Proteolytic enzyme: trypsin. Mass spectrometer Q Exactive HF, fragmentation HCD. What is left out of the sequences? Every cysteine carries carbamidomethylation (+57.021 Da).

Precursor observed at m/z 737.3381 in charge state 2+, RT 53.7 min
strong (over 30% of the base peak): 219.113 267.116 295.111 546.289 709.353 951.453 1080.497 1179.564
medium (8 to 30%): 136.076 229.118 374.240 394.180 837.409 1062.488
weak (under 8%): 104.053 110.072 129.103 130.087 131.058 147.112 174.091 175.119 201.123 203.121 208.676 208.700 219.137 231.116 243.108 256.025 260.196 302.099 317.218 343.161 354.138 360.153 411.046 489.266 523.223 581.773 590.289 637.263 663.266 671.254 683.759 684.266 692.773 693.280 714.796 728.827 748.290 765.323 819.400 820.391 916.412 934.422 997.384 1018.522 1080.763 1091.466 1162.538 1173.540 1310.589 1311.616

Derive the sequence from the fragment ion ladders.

Precursor m/z 737.3381, charge 2+, neutral mass 1472.662 Da.

Reading from the C-terminal end, the y series starts at water plus a proton (19.018):
y1 147.112: +128.094 = K
y2 260.196: +113.084 = L/I
y3 317.218: +57.022 = G
y4 374.240: +57.022 = G
y5 489.266: +115.026 = a mass that would fit D
y6 546.289: +57.023 = G
y7 709.353: +163.064 = Y
y8 837.409: +128.056 = Q
y9 951.453: +114.044 = N
y10 1080.497: +129.044 = E
y11 1179.564: +99.067 = V
Between the last y ion and the whole peptide (MH+): 294.10 = a gap, perhaps F + M(+15.99), or M + Y

b-ion series, N-terminus onward, starting at 1.007 (a proton):
b2 295.111: +294.104 = a gap, perhaps F + M(+15.99), or M + Y
b3 394.180: +99.069 = V
b4 523.223: +129.043 = E
b5 637.263: +114.040 = N
b6 765.323: +128.060 = Q

Reading, N- to C-terminus: [294.104 Da]VENQYG[115.026 Da]GGLK (unresolved stretches are given as masses). L is written for L/I.

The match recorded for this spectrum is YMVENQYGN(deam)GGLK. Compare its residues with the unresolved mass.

294.104: YM, 294.104 by calculation
115.026: N(deam), 115.027 by calculation
Total: 1472.661 Da calculated, 1472.662 Da from the precursor.

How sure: 0.99
Peak annotations: imm M = 104.05, y1-H2O = 129.10, y1-NH3 = 130.09, imm Y = 136.08, y1 = 147.11, int VE-CO = 201.12, int MV-CO = 203.12, int VE = 229.12, int MV = 231.12, int NQ = 243.11, y2 = 260.20, a2 = 267.12, b2 = 295.11, y3 = 317.22, int VEN = 343.16, y4 = 374.24, b3 = 394.18, y5 = 489.27, b4 = 523.22, y6 = 546.29, y11-NH3(2+) = 581.77, y11(2+) = 590.29, b5 = 637.26, y7 = 709.35, precursor-NH3(2+) = 728.83, b6-NH3 = 748.29, b6 = 765.32, y8-NH3 = 820.39, y8 = 837.41, y9-NH3 = 934.42, y9 = 951.45, y10-H2O = 1062.49, y10 = 1080.50, y11-NH3 = 1162.54, y11 = 1179.56